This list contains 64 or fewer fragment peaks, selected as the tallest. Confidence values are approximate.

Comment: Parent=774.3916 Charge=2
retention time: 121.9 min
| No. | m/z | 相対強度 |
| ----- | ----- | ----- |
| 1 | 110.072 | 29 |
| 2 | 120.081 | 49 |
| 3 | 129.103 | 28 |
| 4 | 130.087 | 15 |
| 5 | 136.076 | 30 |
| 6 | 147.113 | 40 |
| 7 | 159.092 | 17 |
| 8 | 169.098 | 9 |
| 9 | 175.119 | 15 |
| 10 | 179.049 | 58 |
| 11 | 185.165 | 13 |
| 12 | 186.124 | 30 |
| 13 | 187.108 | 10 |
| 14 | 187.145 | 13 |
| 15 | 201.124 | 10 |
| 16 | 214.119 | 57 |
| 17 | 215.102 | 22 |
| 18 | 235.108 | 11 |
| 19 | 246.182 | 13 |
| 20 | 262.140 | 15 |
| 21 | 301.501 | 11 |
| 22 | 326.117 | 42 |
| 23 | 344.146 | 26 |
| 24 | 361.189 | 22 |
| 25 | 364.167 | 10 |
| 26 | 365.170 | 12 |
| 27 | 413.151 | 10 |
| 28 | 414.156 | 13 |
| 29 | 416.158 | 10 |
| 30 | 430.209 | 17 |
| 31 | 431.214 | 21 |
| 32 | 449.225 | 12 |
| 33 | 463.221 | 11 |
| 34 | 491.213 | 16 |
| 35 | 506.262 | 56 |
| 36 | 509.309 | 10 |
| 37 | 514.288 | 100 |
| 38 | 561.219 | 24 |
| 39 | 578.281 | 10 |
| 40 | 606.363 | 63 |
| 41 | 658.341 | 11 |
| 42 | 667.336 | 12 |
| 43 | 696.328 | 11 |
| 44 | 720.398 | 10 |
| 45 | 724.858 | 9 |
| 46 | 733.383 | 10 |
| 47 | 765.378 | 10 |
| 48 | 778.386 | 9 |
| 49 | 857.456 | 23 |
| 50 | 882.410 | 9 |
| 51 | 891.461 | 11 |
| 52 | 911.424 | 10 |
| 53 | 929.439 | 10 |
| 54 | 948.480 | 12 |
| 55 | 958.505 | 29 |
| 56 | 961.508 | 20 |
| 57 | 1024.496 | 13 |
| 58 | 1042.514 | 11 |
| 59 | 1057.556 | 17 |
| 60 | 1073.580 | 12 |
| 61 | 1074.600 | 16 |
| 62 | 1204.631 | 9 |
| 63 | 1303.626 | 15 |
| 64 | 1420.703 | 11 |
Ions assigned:
147.113,y1 +K
262.140,y2 +D
506.262,y4 +PF
720.398,y6 +TL
857.456,y7 +H
958.505,y8 +T
1057.556,y9 +V
1204.631,y10 +F
667.336,y11^2 +E
724.858,y12^2 +D
215.102,b2 +VD
344.146,b3 +E
491.213,b4 +F
929.439,b8
1042.514,b9 +L
129.103,y1-H2O
130.087,y1-NH3
658.341,y11-H2O^2
911.424,b8-H2O
1024.496,b9-H2O
187.108,a2
463.221,a4
765.378,parent-H2O^2
110.072,H immonium
120.081,F immonium
ID: VDEFVTHTLPFDK - 0.99
Chemical formula: C72H106N16O22; Error: +1.2 ppm; Explained intensity: 38%; Bonds covered: 11 of 12; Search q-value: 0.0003; Source protein: S-(hydroxymethyl)glutathione dehydrogenase (RCJMB04_12i19, Q5ZK81); Residues: 342-354; Species: Gallus gallus; Measured neutral mass: 1546.769 Da; Residues the ladder does not order: P10-F11

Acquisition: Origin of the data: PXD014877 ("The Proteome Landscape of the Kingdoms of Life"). Conditions of this sample: organism: Gallus gallus; fraction: high-pH fraction 7. The protease here was trypsin. Precursors were fragmented using HCD; instrument: Q Exactive.